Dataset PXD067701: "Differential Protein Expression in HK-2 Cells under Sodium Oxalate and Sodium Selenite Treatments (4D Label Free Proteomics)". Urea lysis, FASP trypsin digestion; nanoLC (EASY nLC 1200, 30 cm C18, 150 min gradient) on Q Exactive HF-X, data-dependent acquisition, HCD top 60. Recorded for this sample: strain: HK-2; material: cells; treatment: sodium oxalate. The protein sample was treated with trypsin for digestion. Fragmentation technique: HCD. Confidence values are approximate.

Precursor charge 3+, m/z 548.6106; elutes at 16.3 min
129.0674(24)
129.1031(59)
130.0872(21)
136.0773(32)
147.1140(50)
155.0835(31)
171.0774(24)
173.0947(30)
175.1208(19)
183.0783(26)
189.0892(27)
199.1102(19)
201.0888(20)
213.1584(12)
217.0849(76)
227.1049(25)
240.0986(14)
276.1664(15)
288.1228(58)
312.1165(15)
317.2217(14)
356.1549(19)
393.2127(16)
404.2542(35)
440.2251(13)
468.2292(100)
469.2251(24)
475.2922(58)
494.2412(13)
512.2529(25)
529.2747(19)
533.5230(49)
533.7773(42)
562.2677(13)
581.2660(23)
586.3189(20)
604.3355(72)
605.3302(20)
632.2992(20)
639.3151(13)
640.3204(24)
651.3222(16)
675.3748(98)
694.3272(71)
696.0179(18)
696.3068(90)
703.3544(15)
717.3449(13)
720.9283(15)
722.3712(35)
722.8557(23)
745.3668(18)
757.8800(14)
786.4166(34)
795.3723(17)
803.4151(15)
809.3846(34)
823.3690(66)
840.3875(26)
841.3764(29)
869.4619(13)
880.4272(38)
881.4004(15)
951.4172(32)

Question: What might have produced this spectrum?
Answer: EAERPEEQAEASGLK (confidence 99%)

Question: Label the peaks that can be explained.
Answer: y1 147.1140, y3 317.2217, y4 404.2542, y5 475.2922, y6 604.3355, y7 675.3748, y13++ 722.3712, y14++ 757.8800, b2 201.0888, b7 841.3764, y1-H2O 129.1031, y1-NH3 130.0872, y6-H2O 586.3189, y8-H2O++ 393.2127, b2-H2O 183.0783, b4-H2O 468.2292, b6-H2O 694.3272, b7-H2O 823.3690, b8-H2O 951.4172, a2 173.0947, int. PE-CO 199.1102, int. PE 227.1049, int. EAS 288.1228, int. ERPE 512.2529